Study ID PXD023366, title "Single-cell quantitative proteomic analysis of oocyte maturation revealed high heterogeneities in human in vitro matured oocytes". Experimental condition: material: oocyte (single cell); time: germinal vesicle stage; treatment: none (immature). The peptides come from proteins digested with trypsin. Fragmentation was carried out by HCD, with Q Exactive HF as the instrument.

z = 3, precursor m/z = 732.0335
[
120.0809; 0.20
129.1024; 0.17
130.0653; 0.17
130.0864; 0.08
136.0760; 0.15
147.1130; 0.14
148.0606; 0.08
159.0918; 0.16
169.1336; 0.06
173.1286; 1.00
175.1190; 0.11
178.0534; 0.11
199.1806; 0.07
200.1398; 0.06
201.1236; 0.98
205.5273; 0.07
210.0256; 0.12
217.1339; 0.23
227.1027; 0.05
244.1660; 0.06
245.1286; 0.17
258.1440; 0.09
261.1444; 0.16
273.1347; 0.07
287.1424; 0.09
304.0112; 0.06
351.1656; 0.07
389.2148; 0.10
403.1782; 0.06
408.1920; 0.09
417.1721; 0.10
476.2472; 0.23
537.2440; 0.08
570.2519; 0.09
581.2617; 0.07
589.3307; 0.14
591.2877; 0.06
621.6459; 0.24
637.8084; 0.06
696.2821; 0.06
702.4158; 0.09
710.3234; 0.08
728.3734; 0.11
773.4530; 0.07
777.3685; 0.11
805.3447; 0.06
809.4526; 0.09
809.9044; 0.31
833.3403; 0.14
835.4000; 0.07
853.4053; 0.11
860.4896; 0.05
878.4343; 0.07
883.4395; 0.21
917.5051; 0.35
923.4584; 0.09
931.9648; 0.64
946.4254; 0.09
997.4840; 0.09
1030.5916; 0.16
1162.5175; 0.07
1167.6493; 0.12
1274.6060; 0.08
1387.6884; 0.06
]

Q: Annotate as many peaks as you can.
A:
173.13: a2
201.12: b2
931.96: y16²⁺
917.51: y9
809.90: y14²⁺
621.65: y16³⁺
476.25: y4
217.13: int PF-CO
883.44: y15²⁺
120.08: Imm-F
245.13: int PF
129.10: y1-H2O
1030.59: y10
136.08: Imm-Y
147.11: y1
833.34: int PFYC(+57.02)QH
589.33: y5
1167.65: y11
728.37: y13²⁺
389.21: y3
258.14: y2-NH3
408.19: int PFY
702.42: y6
997.48: y17²⁺
923.46: y16-NH3²⁺
130.09: y1-NH3
773.45: y7
696.28: int PFYC(+57.02)Q
860.49: y8

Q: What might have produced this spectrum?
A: SLMPFYC(+57.02)QHLGSALLSNQK [confident]